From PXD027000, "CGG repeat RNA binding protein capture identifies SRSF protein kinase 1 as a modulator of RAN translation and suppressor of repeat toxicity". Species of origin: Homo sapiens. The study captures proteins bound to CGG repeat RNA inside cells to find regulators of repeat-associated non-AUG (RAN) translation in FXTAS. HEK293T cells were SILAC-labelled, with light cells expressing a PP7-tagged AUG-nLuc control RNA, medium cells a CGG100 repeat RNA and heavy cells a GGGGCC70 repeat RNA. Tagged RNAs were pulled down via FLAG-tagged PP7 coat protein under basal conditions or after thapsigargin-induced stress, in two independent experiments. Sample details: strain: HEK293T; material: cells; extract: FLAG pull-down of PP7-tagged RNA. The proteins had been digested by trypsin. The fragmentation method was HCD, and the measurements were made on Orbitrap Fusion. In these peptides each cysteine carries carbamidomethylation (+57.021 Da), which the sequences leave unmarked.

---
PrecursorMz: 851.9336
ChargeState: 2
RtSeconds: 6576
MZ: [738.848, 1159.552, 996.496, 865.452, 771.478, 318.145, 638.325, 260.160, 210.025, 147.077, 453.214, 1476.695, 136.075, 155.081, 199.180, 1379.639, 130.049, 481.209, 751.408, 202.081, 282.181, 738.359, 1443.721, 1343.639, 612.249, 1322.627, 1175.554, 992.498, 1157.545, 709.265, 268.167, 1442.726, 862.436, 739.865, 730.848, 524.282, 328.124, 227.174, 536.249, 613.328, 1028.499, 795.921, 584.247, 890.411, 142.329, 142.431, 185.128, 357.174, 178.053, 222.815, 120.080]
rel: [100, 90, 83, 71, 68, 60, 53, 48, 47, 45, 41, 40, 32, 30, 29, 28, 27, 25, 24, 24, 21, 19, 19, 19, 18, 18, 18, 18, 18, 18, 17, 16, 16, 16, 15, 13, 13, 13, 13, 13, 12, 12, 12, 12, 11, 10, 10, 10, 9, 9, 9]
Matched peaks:
185.128 → y1 +R[Label:13C(6)15N(4)]
282.181 → y2 +P
524.282 → y4 +QN
638.325 → y5 +N
751.408 → y6 +L
865.452 → y7 +N
996.496 → y8 +M
1159.552 → y9 +Y
1322.627 → y10 +Y
1379.639 → y11 +G
1476.695 → y12 +P
738.848 → y12 2+
227.174 → b2 +LL
199.180 → a2
155.081 → internal PG
268.167 → internal LPG
318.145 → internal PGY
481.209 → internal PGYY
612.249 → internal PGYYM
136.075 → immonium Y
Matches:
  LLPGYYMNLNQNPR[Label:13C(6)15N(4)], probability 99%
Elemental formula: C70[13C]6H117N17[15N]4O21S
Mass error: -0.6 ppm
Bond coverage: 11 of 13
Stretches of unproven order: Q11-N12